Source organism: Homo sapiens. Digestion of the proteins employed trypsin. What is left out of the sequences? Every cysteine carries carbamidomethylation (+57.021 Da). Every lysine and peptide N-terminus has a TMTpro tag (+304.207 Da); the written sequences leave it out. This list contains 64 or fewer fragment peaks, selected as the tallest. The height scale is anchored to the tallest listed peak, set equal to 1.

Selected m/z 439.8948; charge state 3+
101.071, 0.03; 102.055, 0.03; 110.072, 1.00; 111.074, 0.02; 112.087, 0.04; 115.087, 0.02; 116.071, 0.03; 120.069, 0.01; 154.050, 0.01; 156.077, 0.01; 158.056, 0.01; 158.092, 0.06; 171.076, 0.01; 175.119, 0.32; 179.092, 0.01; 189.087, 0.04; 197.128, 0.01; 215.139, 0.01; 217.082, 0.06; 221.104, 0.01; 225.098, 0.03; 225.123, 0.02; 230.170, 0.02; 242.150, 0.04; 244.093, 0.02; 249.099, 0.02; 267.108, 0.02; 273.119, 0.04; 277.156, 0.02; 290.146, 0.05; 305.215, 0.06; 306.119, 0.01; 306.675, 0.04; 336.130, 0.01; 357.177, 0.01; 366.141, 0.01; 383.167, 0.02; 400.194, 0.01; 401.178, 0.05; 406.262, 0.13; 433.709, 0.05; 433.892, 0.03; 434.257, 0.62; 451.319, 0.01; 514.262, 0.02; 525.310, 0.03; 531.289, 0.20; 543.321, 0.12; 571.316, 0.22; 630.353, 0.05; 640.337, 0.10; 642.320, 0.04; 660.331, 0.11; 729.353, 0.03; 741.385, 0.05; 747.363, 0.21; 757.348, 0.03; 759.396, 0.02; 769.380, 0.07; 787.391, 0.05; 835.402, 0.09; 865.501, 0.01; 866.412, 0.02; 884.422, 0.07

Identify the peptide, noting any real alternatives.
EHSELQDR
P(correct): 99%

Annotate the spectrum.
y1 = 175.119; y2 = 290.146; y4 = 531.289; y5 = 660.331; y6 = 747.363; y7 = 884.422; b1 = 434.257; b2 = 571.316; b4 = 787.391; y1-NH3 = 158.092; y2-NH3 = 273.119; y3-H2O = 400.194; y3-NH3 = 401.178; y4-NH3 = 514.262; y5-H2O = 642.320; y6-H2O = 729.353; y7-H2O = 866.412; y7-H2O²⁺ = 433.709; b2-H2O²⁺ = 277.156; b3-H2O = 640.337; b4-H2O = 769.380; a1 = 406.262; a2 = 543.321; a3 = 630.353; a4 = 759.396; prec-H2O³⁺ = 433.892; int. SE-CO = 189.087; int. SE = 217.082; int. HS = 225.098; int. LQ = 242.150; int. QD = 244.093; int. LQD = 357.177; imm(Q) = 101.071; imm(E) = 102.055; imm(H) = 110.072; imm(R-NH3) = 112.087; intact tag = 305.215; imm(H) 13C = 111.074

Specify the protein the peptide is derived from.
B-cell receptor-associated protein 29 (BCAP29, Q9UHQ4), residues 225 to 232.

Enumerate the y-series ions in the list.
y1, y2, y4, y5, y6 and y7.